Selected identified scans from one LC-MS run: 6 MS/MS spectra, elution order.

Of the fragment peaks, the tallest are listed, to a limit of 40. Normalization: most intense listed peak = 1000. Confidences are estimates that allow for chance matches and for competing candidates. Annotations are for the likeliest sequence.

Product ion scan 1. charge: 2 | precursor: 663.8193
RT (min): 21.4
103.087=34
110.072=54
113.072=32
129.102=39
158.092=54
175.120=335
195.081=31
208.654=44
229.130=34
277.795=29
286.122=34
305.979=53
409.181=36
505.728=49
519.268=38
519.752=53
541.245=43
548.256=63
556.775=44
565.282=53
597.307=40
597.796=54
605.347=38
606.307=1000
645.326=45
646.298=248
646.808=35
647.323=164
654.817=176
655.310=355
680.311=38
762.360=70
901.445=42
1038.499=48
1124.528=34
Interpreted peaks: 175.120 y1 +R; 519.268 y5; 647.323 y6 +Q; 762.360 y7 +D; 556.775 y10++ +GHR; 606.307 y11++ +V; 409.181 b4; 565.282 b5 +R; 680.311 b6 +D; 505.728 b9++ +QMA; 541.245 b10++ +A; 158.092 y1-NH3; 229.130 y2-NH3; 901.445 y8-NH3; 1038.499 y9-NH3; 519.752 y9-NH3++; 597.307 y11-H2O++; 597.796 y11-NH3++; 548.256 b5-NH3; 654.817 precursor-H2O++; 655.310 precursor-NH3++; 110.072 immonium H
Suggested sequence: DVGHRDQMAAAR 99%
Precursor mass error: -1.4 ppm
Matched intensity: 80%
Bond coverage: 9 of 11

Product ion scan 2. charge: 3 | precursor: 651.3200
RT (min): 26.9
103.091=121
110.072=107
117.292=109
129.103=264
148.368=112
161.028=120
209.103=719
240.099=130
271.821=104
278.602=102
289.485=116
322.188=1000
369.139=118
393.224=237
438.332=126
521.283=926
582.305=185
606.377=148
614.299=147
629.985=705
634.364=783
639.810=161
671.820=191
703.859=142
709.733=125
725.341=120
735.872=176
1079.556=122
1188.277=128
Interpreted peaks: 614.299 y11++; 671.820 y12++ +D; 735.872 y13++ +K; 240.099 b2 +[-17.0265]-QQ; 369.139 b3 +E; 725.341 b6 +LKD; 582.305 y11-CH4SO++; 629.985 precursor-CH4SO+++; 110.072 immonium H
Suggested sequence: [-17.0265]-QQELKDVGHRDQM[+15.9949]AAAR 90%
Precursor mass error: +2.6 ppm
Matched intensity: 25%
Bond coverage: 5 of 16

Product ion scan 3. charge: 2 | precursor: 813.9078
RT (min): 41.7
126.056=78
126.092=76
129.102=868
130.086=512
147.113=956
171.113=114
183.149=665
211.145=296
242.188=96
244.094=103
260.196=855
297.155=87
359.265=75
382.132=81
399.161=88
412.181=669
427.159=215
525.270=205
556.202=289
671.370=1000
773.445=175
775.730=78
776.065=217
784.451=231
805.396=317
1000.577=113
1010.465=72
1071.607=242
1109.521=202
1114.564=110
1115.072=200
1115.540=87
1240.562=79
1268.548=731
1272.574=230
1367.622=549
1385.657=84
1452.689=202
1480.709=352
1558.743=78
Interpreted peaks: 147.113 y1 +K; 260.196 y2 +L; 359.265 y3 +V; 773.445 y6 +REE; 1000.577 y8 +NL; 1071.607 y9 +A; 427.159 b4; 556.202 b5 +E; 1010.465 b9; 1268.548 b11 +EE; 1367.622 b12 +V; 1480.709 b13 +L; 129.102 y1-H2O; 130.086 y1-NH3; 242.188 y2-H2O; 399.161 a4; 1240.562 a11; 805.396 precursor-NH3++; 244.094 internal NE
Suggested sequence: [-17.0265]-QSNNEANLREEVLK 99%
Precursor mass error: +0.1 ppm
Matched intensity: 57%
Bond coverage: 8 of 13

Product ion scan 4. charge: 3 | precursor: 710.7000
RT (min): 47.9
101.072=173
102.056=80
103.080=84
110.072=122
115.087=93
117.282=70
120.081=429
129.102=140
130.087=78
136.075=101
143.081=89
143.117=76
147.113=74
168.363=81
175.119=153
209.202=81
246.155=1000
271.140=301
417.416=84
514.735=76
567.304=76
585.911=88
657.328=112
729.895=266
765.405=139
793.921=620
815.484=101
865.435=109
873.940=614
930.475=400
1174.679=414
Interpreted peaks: 175.119 y1 +R; 815.484 y6; 729.895 y13++; 793.921 y15++ +GA; 873.940 y16++ +C[+57.0215]; 930.475 y17++ +L; 143.081 b2 +AA; 271.140 b3 +Q; 115.087 a2; 101.072 immonium Q; 102.056 immonium E
Suggested sequence: AAQLC[+57.0215]GAGMAAVVDKIRENR 90%
Precursor mass error: -2.4 ppm
Matched intensity: 46%
Bond coverage: 7 of 19

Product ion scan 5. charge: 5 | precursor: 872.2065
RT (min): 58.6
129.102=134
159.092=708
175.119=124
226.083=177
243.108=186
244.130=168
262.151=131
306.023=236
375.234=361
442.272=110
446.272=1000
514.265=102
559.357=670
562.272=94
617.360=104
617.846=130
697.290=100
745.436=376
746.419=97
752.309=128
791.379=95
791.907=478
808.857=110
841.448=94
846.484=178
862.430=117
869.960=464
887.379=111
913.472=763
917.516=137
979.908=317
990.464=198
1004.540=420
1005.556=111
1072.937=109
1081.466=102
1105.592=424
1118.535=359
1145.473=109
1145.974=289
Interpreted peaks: 175.119 y1 +R; 262.151 y2 +S; 375.234 y3 +L; 446.272 y4 +A; 559.357 y5 +L; 745.436 y6 +W; 846.484 y7 +T; 917.516 y8 +A; 1004.540 y9 +S; 1105.592 y10 +T; 617.360 y11++ +K; 791.907 y14++ +SFD; 841.448 y15++ +V; 869.960 y16++ +G; 913.472 y17++ +S; 862.430 y24+++; 697.290 b11++; 979.908 b16++; 1145.473 b19++ +TTE; 243.108 internal NQ; 244.130 internal DK; 159.092 immonium W; 1145.974 b19++ isotope
Suggested sequence: M[+15.9949]TVAHM[+15.9949]WFDNQIHEADTTENQSGVSFDKTSATWLALSR 98%
Precursor mass error: +2.5 ppm
Matched intensity: 76%
Bond coverage: 19 of 37

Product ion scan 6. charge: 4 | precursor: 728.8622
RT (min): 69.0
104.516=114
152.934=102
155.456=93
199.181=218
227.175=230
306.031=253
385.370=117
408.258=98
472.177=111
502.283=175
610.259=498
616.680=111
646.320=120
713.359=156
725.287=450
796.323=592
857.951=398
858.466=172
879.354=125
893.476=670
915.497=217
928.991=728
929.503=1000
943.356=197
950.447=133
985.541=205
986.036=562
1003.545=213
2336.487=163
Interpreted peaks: 610.259 y5; 725.287 y6 +D; 796.323 y7 +A; 943.356 y8 +M[+15.9949]; 472.177 y8++; 857.951 b15++; 893.476 b16++ +A; 928.991 b17++ +A; 985.541 b18++ +L; 879.354 y8-CH4SO; 713.359 b6-NH3; 199.181 internal II-CO; 227.175 internal II
Suggested sequence: FRPSLEERLESIISGAALM[+15.9949]ADSSC[+57.0215]TR 90%
Precursor mass error: +1.0 ppm
Matched intensity: 56%
Bond coverage: 7 of 25

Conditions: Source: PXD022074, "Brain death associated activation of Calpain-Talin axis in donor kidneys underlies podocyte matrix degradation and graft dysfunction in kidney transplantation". Origin (species): Homo sapiens. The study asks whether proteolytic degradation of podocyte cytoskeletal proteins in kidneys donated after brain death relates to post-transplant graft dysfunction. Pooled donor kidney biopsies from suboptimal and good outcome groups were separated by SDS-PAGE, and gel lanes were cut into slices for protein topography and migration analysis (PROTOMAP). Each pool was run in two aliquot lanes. Sample conditions: run type: fraction series; material: kidney cortex biopsy, pooled; fraction: gel slice 08. Proteolytic enzyme: trypsin. Acquired on Q Exactive HF.